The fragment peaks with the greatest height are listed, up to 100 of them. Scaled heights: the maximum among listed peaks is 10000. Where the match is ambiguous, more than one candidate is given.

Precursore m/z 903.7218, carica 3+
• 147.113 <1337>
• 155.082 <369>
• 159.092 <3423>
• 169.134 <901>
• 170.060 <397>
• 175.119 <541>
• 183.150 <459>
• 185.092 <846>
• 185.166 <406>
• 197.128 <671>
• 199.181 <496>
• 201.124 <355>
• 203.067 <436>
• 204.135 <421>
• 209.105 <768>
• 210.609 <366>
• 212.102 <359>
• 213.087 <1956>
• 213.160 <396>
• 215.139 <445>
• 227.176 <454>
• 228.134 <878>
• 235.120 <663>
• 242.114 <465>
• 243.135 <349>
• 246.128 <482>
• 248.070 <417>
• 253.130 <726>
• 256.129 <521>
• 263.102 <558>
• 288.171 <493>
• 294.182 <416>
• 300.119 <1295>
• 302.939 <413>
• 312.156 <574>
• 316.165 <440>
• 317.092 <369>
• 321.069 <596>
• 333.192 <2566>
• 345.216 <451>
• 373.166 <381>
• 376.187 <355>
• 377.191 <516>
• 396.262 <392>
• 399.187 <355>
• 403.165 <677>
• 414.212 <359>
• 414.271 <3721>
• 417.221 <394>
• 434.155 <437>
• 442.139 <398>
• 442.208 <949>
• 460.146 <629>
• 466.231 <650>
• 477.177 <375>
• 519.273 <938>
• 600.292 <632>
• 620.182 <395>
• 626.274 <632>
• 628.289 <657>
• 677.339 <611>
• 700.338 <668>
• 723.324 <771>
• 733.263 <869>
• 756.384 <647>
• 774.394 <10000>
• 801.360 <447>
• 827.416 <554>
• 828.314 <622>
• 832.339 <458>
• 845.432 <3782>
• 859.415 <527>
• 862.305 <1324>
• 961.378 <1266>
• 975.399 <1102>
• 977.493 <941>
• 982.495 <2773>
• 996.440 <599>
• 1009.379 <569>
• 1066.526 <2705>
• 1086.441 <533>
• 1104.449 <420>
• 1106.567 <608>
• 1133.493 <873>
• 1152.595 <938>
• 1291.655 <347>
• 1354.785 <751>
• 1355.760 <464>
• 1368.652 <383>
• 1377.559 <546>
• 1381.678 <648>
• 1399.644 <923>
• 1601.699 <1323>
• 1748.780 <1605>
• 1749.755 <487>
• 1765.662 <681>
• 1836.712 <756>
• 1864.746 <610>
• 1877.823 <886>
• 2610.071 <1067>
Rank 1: VPDSC(cam)C(cam)LEFSDSC(cam)GLHAPGTWWK (high)
Modified residues: carbamidomethylation on C5, carbamidomethylation on C6 and carbamidomethylation on C13 | Molecular formula: C118H169N31O37S3 | Explained intensity: 59% | Organism: Cricetulus griseus | Neutral mass: 2708.144 Da | Order not shown by the fragments: C5-L7, S10-D11, S12-C13, G14-L15, G19-T20
Interpreted peaks:
147.113 → y1
155.082 → int. PG
159.092 → immonium W
169.134 → a2
185.092 → int. PD-CO
197.128 → b2
203.067 → int. DS
209.105 → int. HA
213.087 → int. PD
215.139 → int. LE-CO
243.135 → int. LE
248.070 → int. SC(cam)
256.129 → int. PGT
300.119 → int. PDS
312.156 → b3
316.165 → y2-NH3
321.069 → int. C(cam)C(cam)
333.192 → y2
373.166 → int. WW
399.187 → b4
403.165 → int. C(cam)LE
414.212 → y7-H2O(2+)
434.155 → int. C(cam)C(cam)L
442.208 → int. PGTW
519.273 → y3
620.182 → int. PDSC(cam)C(cam)
628.289 → int. PGTWW
677.339 → y5
700.338 → y12(2+)
733.263 → int. PDSC(cam)C(cam)L
756.384 → y6-H2O
774.394 → y6
801.360 → y14(2+)
827.416 → y7-H2O
832.339 → b7
845.432 → y7
961.378 → b8
982.495 → y8
1152.595 → y10
1399.644 → y12
1601.699 → y14
1748.780 → y15
1864.746 → b16
1877.823 → y16
2610.071 → y22

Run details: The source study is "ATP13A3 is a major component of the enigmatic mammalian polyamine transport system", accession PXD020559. The sample is from Cricetulus griseus. Sample details: strain: CHO cells; material: cells; extract: membrane fraction. The protease here was trypsin. Which instrument? Q Exactive HF. Fragments with a clear isotope pattern were recalculated as singly charged ions.